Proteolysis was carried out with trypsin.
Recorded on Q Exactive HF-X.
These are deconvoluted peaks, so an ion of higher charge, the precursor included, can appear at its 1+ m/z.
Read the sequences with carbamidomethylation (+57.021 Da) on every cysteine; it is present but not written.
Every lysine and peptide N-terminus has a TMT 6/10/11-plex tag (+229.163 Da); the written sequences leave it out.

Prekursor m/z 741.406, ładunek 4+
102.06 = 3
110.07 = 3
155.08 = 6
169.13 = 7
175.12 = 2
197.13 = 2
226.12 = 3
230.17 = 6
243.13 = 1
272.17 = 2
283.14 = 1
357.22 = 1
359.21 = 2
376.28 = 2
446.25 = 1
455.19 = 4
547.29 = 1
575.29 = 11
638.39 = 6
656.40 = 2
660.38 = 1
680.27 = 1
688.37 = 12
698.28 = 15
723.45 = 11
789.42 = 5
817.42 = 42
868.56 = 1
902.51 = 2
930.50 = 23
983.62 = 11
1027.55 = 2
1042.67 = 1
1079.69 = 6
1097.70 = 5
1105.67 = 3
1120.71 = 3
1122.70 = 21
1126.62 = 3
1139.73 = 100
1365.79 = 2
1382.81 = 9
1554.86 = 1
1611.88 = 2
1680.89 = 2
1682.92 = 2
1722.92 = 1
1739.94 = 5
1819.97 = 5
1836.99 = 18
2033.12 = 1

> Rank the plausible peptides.
1. ESELELPVPGAGGDGADPGLSKRPR, secure

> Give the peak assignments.
175.12,y1+
272.17,y2+
1042.67,y7+
1139.73,y8+
1382.81,y11+
1554.86,y13+
1611.88,y14+
1682.92,y15+
1739.94,y16+
1836.99,y17+
2033.12,y19+
359.21,b1+
446.25,b2+
575.29,b3+
688.37,b4+
817.42,b5+
930.50,b6+
1027.55,b7+
1126.62,b8+
1122.70,y8-NH3+
1365.79,y11-NH3+
1722.92,y16-NH3+
1819.97,y17-NH3+
547.29,a3+
660.38,a4+
789.42,a5+
902.51,a6+
155.08,internal PG
169.13,internal PV-CO
197.13,internal PV
226.12,internal PGA
243.13,internal EL
283.14,internal PGAG
455.19,internal PGAGGD
868.56,internal PGLSKR
102.06,E immonium
230.17,cleaved tag

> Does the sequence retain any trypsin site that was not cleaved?
Cleavage was missed after K22, for a total of 1.

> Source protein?
Isoform 6 of RNA binding protein fox-1 homolog 2 (RBFOX2, O43251-6), residues 25 to 49.